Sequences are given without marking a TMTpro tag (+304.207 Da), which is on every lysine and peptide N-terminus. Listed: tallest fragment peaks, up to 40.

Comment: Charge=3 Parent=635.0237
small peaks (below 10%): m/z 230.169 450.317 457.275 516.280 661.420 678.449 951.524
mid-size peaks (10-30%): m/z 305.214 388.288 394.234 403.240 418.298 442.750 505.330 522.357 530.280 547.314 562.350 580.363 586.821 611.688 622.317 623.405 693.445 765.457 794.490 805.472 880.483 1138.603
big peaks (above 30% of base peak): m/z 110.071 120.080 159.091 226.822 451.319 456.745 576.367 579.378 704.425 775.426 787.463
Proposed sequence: ISAQTFADWQK (firm)
Mods: only the fixed ones
Error: -0.2 ppm
Explained intensity: 54%
Measured neutral mass: 1902.049 Da
Order not shown by the fragments: none
Fragment matches: 120.08 -> Imm-F, 159.09 -> Imm-W, 305.21 -> intact tag, 418.30 -> b1, 451.32 -> y1, 505.33 -> b2, 562.35 -> y2-NH3, 576.37 -> b3, 579.38 -> y2, 704.43 -> b4, 765.46 -> y3, 787.46 -> b5-H2O, 805.47 -> b5, 880.48 -> y4, 951.52 -> y5, 1138.60 -> b8

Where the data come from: The digesting enzyme was trypsin. Instrument for these spectra: Orbitrap Fusion Lumos.